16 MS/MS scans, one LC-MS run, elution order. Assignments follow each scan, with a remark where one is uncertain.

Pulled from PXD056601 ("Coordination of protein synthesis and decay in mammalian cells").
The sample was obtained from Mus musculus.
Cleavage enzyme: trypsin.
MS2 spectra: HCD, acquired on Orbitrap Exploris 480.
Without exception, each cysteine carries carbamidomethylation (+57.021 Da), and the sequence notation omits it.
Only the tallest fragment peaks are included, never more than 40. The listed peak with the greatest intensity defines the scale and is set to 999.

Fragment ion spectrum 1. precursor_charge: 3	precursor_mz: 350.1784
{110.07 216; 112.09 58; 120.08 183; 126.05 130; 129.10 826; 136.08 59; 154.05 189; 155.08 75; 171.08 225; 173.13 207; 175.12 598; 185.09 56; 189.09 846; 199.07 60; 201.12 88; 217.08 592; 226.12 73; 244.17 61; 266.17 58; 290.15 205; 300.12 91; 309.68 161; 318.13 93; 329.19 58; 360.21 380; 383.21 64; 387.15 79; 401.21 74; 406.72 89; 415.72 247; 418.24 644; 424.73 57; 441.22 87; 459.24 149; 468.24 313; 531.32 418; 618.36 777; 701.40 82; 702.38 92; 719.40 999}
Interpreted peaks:
m/z 175.12: y1 +R
m/z 441.22: y3 +HE
m/z 110.07: imm H
m/z 112.09: imm R-17
Proposed sequence: HLDLEHER, probability 0.35; KLCRNSDR, probability 0.05
More than one peptide fits the precursor and some of the fragments.
Probable co-eluting peptide: LSETSIKDR (3+), giving b2 201.12, y2 290.15, y3 418.24, y4 531.32, y5 618.36, y6 719.40

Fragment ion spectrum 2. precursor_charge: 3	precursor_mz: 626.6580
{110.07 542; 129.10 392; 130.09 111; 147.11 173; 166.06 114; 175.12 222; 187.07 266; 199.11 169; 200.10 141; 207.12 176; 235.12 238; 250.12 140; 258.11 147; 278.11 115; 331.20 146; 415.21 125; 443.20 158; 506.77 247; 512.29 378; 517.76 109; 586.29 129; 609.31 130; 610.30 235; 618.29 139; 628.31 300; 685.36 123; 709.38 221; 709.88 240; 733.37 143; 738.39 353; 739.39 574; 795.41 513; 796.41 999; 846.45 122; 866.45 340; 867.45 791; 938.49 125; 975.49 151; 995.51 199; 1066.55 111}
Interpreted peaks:
m/z 147.11: y1 +K
m/z 586.29: y5
m/z 685.36: y6 +V
m/z 709.38: y13^2+
m/z 129.10: y1-18
m/z 130.09: y1-17
m/z 975.49: y9-17
m/z 443.20: b4-18
m/z 199.11: a2
m/z 110.07: imm H
m/z 709.88: y13^2+ isotope
Proposed sequence: EPPHPVQTGHLVHSSQK, probability 0.90
Probable co-eluting peptide: GEAGAAGPSGPAGPR (2+), giving y1 175.12, b2 187.07, b3 258.11, y8 738.39, y9 795.41, y10 866.45

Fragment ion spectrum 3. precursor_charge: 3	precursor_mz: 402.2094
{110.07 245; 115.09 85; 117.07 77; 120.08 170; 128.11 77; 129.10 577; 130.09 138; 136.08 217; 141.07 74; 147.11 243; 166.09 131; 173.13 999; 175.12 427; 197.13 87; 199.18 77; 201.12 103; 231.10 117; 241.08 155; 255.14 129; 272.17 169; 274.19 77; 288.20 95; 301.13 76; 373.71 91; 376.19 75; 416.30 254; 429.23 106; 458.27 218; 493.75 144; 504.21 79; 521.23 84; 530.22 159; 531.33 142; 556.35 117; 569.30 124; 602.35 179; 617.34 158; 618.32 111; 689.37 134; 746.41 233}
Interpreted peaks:
m/z 147.11: y1 +K
m/z 416.30: y3 +LR
m/z 531.33: y4 +D
m/z 602.35: y5 +A
m/z 746.41: y7 +GS
m/z 373.71: y7^2+
m/z 201.12: b2 +SI
m/z 129.10: y1-18
m/z 130.09: y1-17
m/z 429.23: y8-18^2+
m/z 493.75: y9-18^2+
m/z 173.13: a2
Proposed sequence: SIEEGSADLRK, probability 0.99

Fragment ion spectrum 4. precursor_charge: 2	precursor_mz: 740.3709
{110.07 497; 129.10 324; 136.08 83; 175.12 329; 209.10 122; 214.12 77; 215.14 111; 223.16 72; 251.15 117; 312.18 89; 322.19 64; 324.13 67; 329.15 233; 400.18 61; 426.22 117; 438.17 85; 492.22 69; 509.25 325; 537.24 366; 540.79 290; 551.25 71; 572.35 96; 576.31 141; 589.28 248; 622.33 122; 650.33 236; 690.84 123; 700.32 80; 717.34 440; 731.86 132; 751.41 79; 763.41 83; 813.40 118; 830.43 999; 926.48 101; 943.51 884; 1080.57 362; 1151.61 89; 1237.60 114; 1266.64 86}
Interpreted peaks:
m/z 751.41: y6
m/z 1237.60: y10
m/z 129.10: y1-18
m/z 215.14: a2
m/z 731.86: p-17^2+
Proposed sequence: ELEEEVSNFQKK, probability 0.60

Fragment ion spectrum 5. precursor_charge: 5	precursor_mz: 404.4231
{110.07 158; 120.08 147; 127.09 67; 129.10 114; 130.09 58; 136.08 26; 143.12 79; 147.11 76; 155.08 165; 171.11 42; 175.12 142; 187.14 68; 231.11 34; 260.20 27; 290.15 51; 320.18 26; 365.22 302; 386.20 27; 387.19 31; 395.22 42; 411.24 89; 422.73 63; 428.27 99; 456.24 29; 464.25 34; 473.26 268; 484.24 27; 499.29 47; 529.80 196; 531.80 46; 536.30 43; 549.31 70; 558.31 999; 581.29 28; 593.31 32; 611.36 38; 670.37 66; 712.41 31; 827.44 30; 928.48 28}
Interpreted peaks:
m/z 147.11: y1 +K
m/z 260.20: y2 +L
m/z 187.14: y3^2+ +L
m/z 531.80: y9^2+
m/z 499.29: b5
m/z 129.10: y1-18
m/z 130.09: y1-17
m/z 110.07: imm H
Proposed sequence: AKLDALQDTGMNHHLLLK, probability 0.90

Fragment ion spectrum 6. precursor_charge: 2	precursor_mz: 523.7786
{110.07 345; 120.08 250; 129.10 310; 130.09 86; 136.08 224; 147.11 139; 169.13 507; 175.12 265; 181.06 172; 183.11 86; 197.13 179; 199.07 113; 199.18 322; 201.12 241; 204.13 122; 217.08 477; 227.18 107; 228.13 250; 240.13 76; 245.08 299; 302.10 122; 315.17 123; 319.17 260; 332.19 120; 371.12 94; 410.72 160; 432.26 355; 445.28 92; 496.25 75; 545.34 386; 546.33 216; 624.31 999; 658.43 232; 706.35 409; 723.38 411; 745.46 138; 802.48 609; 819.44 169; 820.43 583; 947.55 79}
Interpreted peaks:
m/z 175.12: y1 +R
m/z 319.17: y3 +GS
m/z 432.26: y4 +L
m/z 545.34: y5 +L
m/z 658.43: y6 +L
m/z 745.46: y7 +S
m/z 802.48: y8 +G
m/z 245.08: b2 +DE
m/z 302.10: b3 +G
m/z 371.12: b4-18
m/z 217.08: a2
Proposed sequence: DEGSLLLGSR, probability 0.99

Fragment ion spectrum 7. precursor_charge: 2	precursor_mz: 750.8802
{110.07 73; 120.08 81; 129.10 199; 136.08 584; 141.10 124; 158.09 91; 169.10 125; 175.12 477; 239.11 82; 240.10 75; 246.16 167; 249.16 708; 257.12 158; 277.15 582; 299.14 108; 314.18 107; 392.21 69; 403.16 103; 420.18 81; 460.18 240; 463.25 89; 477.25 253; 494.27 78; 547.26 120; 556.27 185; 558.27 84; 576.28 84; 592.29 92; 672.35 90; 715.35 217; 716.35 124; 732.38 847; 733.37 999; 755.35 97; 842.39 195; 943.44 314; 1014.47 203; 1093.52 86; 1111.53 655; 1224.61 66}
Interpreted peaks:
m/z 392.21: y4
m/z 463.25: y5 +A
m/z 592.29: y6 +E
m/z 755.35: y7 +Y
m/z 842.39: y8 +S
m/z 943.44: y9 +T
m/z 1014.47: y10 +A
m/z 1111.53: y11 +P
m/z 556.27: y11^2+
m/z 1224.61: y12 +L
m/z 277.15: b2 +LY
m/z 129.10: y1-18
m/z 1093.52: y11-18
m/z 547.26: y11-18^2+
m/z 249.16: a2
m/z 141.10: int. PA-28
m/z 169.10: int. PA
m/z 136.08: imm Y
Proposed sequence: LYLPATSYEASGTK, probability 0.99

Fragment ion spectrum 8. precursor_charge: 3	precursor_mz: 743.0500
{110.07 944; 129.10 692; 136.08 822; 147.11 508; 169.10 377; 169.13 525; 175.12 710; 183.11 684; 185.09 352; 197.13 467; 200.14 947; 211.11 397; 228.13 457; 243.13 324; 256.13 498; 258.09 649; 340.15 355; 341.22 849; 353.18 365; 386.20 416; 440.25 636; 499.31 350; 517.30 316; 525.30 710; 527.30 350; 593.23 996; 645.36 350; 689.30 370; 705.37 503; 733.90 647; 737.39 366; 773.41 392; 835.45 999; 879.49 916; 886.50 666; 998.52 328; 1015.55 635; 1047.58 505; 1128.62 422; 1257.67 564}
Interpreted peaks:
m/z 147.11: y1 +K
m/z 341.22: y3 +PP
m/z 525.30: y5 +PS
m/z 879.49: y9
m/z 440.25: y9^2+
m/z 1047.58: y11 +PA
m/z 129.10: y1-18
m/z 169.10: b2-18
m/z 256.13: b3-18
m/z 353.18: int. PSPA
Proposed sequence: VSSAPIPCPSPSPAPSAVPSPPK, probability 0.60
Probable co-eluting peptide: QVELELQQIEQK (2+), giving b2 228.13, y4 517.30, y5 645.36, y6 773.41, y7 886.50, y8 1015.55, y9 1128.62, y10 1257.67

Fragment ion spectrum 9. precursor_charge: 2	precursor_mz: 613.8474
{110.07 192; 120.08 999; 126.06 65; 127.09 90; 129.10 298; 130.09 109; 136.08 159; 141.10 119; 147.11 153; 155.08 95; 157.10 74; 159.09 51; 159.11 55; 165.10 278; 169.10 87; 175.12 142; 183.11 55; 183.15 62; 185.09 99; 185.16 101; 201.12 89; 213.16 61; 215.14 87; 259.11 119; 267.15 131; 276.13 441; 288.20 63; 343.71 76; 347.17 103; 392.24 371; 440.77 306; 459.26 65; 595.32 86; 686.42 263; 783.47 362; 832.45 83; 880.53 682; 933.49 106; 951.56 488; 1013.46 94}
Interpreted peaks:
m/z 175.12: y1 +R
m/z 288.20: y2 +L
m/z 686.42: y6
m/z 343.71: y6^2+
m/z 783.47: y7 +P
m/z 392.24: y7^2+
m/z 880.53: y8 +P
m/z 440.77: y8^2+
m/z 951.56: y9 +A
m/z 276.13: b2 +FQ
m/z 347.17: b3 +A
m/z 259.11: b2-17
m/z 141.10: int. AP-28
m/z 157.10: int. PS-28
m/z 169.10: int. AP
m/z 185.09: int. PS
m/z 215.14: int. TL
m/z 120.08: imm F
Proposed sequence: FQAPPPSTLLR, probability 0.99

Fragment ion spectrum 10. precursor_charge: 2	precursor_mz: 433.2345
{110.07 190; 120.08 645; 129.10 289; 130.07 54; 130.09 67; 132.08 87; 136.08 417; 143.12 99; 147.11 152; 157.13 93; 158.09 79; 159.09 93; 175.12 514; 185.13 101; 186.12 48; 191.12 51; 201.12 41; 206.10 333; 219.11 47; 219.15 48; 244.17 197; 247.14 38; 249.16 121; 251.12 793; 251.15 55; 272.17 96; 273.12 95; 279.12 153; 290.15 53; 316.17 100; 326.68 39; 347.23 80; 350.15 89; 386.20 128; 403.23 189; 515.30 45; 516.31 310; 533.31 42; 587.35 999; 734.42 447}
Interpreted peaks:
m/z 175.12: y1 +R
m/z 290.15: y2 +D
m/z 403.23: y3 +L
m/z 516.31: y4 +I
m/z 587.35: y5 +A
m/z 734.42: y6 +F
m/z 279.12: b2 +MF
m/z 350.15: b3 +A
m/z 158.09: y1-17
m/z 273.12: y2-17
m/z 386.20: y3-17
m/z 251.12: a2
m/z 157.13: int. AI-28
m/z 185.13: int. AI
m/z 191.12: int. FA-28
m/z 219.11: int. FA
m/z 120.08: imm F
Proposed sequence: MFAILDR, probability 0.99

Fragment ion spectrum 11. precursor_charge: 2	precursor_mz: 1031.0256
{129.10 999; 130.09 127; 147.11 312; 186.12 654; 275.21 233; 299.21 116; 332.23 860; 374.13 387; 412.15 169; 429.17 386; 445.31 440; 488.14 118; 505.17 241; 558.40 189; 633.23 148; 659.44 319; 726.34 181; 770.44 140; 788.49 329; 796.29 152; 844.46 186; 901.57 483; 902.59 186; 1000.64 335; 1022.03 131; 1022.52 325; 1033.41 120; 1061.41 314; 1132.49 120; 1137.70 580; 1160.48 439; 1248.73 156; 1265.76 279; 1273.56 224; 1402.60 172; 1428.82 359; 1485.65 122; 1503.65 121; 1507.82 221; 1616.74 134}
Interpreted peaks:
m/z 147.11: y1 +K
m/z 275.21: y2 +K
m/z 332.23: y3 +G
m/z 445.31: y4 +I
m/z 558.40: y5 +L
m/z 659.44: y6 +T
m/z 788.49: y7 +E
m/z 901.57: y8 +I
m/z 1000.64: y9 +V
m/z 1137.70: y10 +H
m/z 1265.76: y11 +Q
m/z 1428.82: y12 +Y
m/z 844.46: y14^2+ +MQ
m/z 374.13: b4
m/z 505.17: b5 +M
m/z 633.23: b6 +Q
m/z 796.29: b7 +Y
m/z 1061.41: b9 +QH
m/z 1160.48: b10 +V
m/z 1273.56: b11 +I
m/z 1402.60: b12 +E
m/z 1503.65: b13 +T
m/z 1616.74: b14 +L
m/z 129.10: y1-18
m/z 130.09: y1-17
m/z 1248.73: y11-17
m/z 488.14: b5-17
m/z 1485.65: b13-18
m/z 1033.41: a9
m/z 1132.49: a10
m/z 1022.03: p-18^2+
m/z 1022.52: p-17^2+
m/z 186.12: int. GK
m/z 299.21: int. IGK
Proposed sequence: GSNDMQYQHVIETLIGKK, probability 0.99

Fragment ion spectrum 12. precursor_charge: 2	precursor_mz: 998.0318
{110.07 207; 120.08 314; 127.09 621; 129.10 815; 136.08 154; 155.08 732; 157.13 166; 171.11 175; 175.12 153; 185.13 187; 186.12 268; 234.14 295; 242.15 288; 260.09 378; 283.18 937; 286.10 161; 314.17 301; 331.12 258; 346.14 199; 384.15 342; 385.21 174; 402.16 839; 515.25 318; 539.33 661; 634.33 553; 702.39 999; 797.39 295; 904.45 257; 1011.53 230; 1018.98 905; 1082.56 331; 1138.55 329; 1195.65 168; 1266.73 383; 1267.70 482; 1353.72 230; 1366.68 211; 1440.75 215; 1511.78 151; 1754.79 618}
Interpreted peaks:
m/z 175.12: y1 +R
m/z 634.33: y6
m/z 797.39: y7 +Y
m/z 1011.53: y9 +TL
m/z 1082.56: y10 +A
m/z 1195.65: y11 +L
m/z 1353.72: y13 +GT
m/z 1440.75: y14 +S
m/z 1511.78: y15 +A
m/z 171.11: b2 +VA
m/z 242.15: b3 +A
m/z 314.17: int. ALE
m/z 385.21: int. AALE
m/z 120.08: imm F
m/z 136.08: imm Y
Proposed sequence: VAALEASGTLATLYPGAFSR, probability 0.99

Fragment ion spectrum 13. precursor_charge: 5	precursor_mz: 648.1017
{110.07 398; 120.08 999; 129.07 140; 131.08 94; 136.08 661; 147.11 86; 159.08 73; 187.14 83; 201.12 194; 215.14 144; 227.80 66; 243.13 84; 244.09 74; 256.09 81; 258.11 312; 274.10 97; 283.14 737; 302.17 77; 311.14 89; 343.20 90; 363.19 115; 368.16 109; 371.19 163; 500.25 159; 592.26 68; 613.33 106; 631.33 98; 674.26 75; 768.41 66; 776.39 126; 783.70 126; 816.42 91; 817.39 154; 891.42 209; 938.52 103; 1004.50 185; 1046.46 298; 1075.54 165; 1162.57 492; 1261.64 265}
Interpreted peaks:
m/z 147.11: y1 +K
m/z 1046.46: y8
m/z 592.26: y9^2+ +H
m/z 783.70: y19^3+
m/z 817.39: y20^3+ +T
m/z 159.08: b2 +AS
m/z 274.10: b3 +D
m/z 674.26: b7
m/z 256.09: b3-18
m/z 131.08: a2
m/z 110.07: imm H
m/z 120.08: imm F
Proposed sequence: ASDLDGDLTATREEFTAFLHPEEFEHMK, probability 0.90

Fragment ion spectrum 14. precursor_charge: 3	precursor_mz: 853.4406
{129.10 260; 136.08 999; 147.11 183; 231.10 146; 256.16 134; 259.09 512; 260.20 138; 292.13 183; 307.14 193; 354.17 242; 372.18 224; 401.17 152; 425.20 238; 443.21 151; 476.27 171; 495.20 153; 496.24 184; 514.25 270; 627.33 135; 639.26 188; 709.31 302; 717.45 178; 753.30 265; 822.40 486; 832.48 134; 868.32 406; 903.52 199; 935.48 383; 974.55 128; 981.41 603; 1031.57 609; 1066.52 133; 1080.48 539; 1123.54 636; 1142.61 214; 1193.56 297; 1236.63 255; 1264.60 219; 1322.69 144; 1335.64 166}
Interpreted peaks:
m/z 147.11: y1 +K
m/z 260.20: y2 +L
m/z 476.27: y4 +SE
m/z 717.45: y6 +LK
m/z 832.48: y7 +D
m/z 903.52: y8 +A
m/z 974.55: y9 +A
m/z 1031.57: y10 +G
m/z 1322.69: y12 +YQ
m/z 709.31: b6
m/z 822.40: b7 +L
m/z 935.48: b8 +I
m/z 1066.52: b9 +M
m/z 1123.54: b10 +G
m/z 1236.63: b11 +I
m/z 129.10: y1-18
m/z 1142.61: y11-17
m/z 292.13: int. YQ
m/z 136.08: imm Y
Proposed sequence: IDLDHDLIMGIYQGAADLKSELK, probability 0.99

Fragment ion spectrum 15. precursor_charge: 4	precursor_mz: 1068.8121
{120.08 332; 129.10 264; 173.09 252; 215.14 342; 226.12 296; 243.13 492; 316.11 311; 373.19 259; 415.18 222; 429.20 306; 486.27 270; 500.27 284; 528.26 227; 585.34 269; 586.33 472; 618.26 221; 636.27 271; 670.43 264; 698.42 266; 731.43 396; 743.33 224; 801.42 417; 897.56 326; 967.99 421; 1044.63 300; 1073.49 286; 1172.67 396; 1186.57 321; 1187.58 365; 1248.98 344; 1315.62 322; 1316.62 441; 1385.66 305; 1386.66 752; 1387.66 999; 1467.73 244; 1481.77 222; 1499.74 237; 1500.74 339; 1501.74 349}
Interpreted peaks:
m/z 670.43: y6
m/z 897.56: y9 +GVA
m/z 1044.63: y10 +F
m/z 1172.67: y11 +Q
m/z 1467.73: y28^2+
m/z 1248.98: y35^3+
m/z 243.13: b2 +IE
m/z 429.20: b4 +EG
m/z 528.26: b5 +V
m/z 698.42: y13-18^2+
m/z 215.14: a2
m/z 316.11: int. EEG
m/z 373.19: int. PQF
m/z 415.18: int. EEGV
m/z 486.27: int. PQFL
m/z 120.08: imm F
Proposed sequence: IEEGVPQFLVLISSGKSDDEVDDSAVELKQFGVAPLTIAR, probability 0.60

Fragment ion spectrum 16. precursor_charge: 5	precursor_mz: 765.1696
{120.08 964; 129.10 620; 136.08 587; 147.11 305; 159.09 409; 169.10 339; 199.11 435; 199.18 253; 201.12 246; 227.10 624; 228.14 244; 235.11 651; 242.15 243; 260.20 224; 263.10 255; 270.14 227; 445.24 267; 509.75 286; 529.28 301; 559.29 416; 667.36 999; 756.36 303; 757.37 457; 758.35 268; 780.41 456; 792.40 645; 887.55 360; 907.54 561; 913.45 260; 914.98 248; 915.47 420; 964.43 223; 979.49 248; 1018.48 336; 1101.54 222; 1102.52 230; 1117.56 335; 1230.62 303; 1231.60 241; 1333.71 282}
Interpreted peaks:
m/z 147.11: y1 +K
m/z 260.20: y2 +L
m/z 907.54: y8
m/z 1333.71: y12
m/z 667.36: y12^2+
m/z 445.24: y12^3+
m/z 780.41: y14^2+ +PE
m/z 914.98: y17^2+ +PAT
m/z 979.49: y18^2+ +E
m/z 263.10: b2 +DF
m/z 129.10: y1-18
m/z 235.11: a2
m/z 270.14: int. PAT
m/z 120.08: imm F
m/z 159.09: imm W
Proposed sequence: DFETLENWMLQTLNEEPATPEPEAEPPRAPELK, probability 0.90